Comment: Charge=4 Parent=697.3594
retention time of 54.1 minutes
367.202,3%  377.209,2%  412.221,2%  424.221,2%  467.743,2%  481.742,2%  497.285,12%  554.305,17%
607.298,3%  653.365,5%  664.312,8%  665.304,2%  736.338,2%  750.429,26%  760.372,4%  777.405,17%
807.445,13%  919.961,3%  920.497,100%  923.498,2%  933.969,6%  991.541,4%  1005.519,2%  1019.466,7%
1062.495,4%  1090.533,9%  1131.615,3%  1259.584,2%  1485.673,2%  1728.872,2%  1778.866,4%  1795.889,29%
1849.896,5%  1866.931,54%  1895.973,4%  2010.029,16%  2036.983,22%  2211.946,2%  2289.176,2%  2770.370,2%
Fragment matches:
ion	m/z
y5	497.285
y6 +G	554.305
y7 +V	653.365
y8 +P	750.429
y9 +G	807.445
y10 +P(+15.99)	920.497
y11 +A	991.541
y22	2010.029
y22(2+)	1005.519
b6	607.298
b7 +G	664.312
b8 +L	777.405
b19	1795.889
b20 +A	1866.931
b20(2+)	933.969
b22 +P(+15.99)G	2036.983
y8-17(2+)	367.202
b8-17	760.372
b19-17	1778.866
b20-17	1849.896
internal QGLP(+15.99)	412.221
internal P(+15.99)GPVG	424.221
Candidate sequences:
  GHNGLQGLP(+15.99)GLAGLHGDQGAP(+15.99)GPVGPAGPR | less likely

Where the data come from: This one is from Rattus norvegicus. Proteins were digested with trypsin. The data come from impact II.